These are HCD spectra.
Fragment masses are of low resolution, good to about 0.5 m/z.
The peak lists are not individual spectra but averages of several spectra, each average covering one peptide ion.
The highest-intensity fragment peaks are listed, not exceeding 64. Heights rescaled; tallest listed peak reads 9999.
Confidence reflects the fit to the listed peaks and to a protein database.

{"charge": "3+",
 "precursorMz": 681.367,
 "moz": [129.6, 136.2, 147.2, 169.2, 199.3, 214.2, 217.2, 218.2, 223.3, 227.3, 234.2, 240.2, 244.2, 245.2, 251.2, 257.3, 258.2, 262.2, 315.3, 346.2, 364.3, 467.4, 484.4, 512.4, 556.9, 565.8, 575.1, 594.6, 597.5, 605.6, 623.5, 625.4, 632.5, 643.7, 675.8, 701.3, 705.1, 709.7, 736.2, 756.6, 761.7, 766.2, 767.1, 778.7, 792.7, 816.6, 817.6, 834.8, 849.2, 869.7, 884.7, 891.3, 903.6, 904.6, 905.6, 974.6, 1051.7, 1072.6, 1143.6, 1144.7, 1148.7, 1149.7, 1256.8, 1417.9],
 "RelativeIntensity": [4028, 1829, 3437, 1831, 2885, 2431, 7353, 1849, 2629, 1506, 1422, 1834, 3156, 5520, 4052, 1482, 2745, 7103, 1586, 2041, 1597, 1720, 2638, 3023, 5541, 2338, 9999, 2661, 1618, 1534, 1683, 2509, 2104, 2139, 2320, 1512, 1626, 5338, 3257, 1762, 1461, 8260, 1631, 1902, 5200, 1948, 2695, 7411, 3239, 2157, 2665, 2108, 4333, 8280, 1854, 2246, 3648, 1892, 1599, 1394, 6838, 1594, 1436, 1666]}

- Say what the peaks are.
  - y1, 147.2
- a2, 234.2
- b2-H2O, 244.2
- b2-NH3, 245.2
- y2-NH3, 258.2
- b2, 262.2
- y3, 346.2
- b4, 512.4
- y14^3, 556.9
- y10^2 or y15^3, 594.6
- a5, 597.5
- b5, 625.4
- y16^3, 632.5
- y6, 701.3
- y12^2, 709.7
- b12^2, 736.2
- b6, 756.6
- y13^2, 766.2
- b13^2, 792.7
- y14^2, 834.8
- b14^2, 849.2
- b15^2, 884.7
- y15^2, 891.3
- y12, 1417.9

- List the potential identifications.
  - FNLHLMVNTDRELLAQK (0.99)

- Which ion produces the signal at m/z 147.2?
  m/z 147.2 is assigned as y1, that is, the last residue (K), charge 1+.

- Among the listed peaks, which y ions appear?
  y1, y3, y6, y12, y13, y14, y15 and y16.

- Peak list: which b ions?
  b2, b4, b5, b6, b12, b13, b14 and b15.